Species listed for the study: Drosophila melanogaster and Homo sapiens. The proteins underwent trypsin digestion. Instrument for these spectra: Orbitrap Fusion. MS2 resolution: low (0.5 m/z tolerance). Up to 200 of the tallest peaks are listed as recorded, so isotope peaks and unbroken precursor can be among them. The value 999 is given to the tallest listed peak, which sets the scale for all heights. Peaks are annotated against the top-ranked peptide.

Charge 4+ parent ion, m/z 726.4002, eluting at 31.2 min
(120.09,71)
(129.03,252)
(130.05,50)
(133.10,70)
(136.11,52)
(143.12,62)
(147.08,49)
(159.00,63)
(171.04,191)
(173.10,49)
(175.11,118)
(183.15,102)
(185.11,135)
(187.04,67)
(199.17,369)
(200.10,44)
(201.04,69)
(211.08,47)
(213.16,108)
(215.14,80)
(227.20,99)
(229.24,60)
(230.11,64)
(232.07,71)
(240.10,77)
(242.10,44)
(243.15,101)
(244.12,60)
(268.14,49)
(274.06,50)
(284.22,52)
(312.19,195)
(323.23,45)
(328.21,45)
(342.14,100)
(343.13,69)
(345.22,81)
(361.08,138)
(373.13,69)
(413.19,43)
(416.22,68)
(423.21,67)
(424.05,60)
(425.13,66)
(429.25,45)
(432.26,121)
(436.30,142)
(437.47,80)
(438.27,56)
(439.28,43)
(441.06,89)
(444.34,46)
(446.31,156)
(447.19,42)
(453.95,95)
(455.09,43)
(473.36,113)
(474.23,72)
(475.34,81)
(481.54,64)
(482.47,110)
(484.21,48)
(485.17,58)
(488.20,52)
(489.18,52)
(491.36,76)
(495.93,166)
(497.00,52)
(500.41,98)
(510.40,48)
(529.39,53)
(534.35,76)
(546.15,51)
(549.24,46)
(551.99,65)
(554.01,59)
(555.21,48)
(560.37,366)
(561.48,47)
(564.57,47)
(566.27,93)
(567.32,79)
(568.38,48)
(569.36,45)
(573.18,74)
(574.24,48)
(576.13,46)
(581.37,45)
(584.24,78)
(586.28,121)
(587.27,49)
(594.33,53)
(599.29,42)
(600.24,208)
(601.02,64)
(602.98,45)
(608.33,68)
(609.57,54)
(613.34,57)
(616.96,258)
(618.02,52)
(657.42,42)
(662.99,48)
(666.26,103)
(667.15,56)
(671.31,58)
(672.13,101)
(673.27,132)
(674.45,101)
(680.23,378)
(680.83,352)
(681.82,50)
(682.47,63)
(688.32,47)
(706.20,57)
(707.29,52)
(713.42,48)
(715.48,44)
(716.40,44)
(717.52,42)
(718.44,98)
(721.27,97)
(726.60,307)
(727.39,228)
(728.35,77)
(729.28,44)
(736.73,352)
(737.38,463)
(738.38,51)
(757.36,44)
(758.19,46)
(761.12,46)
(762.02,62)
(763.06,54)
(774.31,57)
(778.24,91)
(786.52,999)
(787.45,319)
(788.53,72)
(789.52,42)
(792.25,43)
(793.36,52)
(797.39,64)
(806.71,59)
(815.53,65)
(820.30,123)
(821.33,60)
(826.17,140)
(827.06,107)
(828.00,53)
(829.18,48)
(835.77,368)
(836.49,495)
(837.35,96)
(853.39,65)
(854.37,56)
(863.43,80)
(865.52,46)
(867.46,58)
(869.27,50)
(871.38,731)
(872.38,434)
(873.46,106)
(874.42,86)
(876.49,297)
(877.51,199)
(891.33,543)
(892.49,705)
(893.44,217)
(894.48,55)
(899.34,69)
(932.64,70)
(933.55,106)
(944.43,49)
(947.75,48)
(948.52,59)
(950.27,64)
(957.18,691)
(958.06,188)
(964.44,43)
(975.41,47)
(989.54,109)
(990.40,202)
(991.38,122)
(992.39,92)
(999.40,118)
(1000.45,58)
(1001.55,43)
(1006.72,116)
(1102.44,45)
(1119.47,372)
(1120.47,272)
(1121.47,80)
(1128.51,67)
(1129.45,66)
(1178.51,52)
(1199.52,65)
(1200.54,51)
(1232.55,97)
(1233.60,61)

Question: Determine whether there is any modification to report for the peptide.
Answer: Yes, record carbamidomethylation on C16.

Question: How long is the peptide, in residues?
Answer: Residue count: 27.

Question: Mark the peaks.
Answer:
175.11 → y1 +R
416.22 → y3 +LQ
586.28 → y5 +GL
673.27 → y6 +S
774.31 → y7 +T
871.38 → y8 +P
436.30 → y8^2
999.40 → y9 +K
500.41 → y9^2
1128.51 → y10 +E
1199.52 → y11 +A
600.24 → y11^2
680.23 → y12^2 +C(+57.02)
737.38 → y13^2 +L
786.52 → y14^2 +V
835.77 → y15^2 +V
892.49 → y16^2 +L
957.18 → y17^2 +E
1006.72 → y18^2 +V
171.04 → b2 +GL
199.17 → b4^2 +LL
706.20 → b7 +HGD
820.30 → b8 +N
891.33 → b9 +A
446.31 → b9^2
990.40 → b10 +V
495.93 → b10^2
1119.47 → b11 +E
560.37 → b11^2
1232.55 → b12 +L
616.96 → b12^2
666.26 → b13^2 +V
587.27 → y5 isotope
821.33 → b8 isotope
872.38 → y8 isotope
991.38 → b10 isotope
1000.45 → y9 isotope
1120.47 → b11 isotope
1200.54 → y11 isotope
1233.60 → b12 isotope

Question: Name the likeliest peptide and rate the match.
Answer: GLLLHGDNAVELVVLC(+57.02)AEKPTSGLLQR (confidence 99%)

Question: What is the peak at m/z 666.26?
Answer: At m/z 666.26: b13^2, corresponding to the first 13 residues (GLLLHGDNAVELV), charge 2+.

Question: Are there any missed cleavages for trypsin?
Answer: No.

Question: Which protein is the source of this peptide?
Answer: Zinc-finger protein at 72D, isoform B (Zn72D, Q86BI3, Drosophila melanogaster), residues 590 to 616.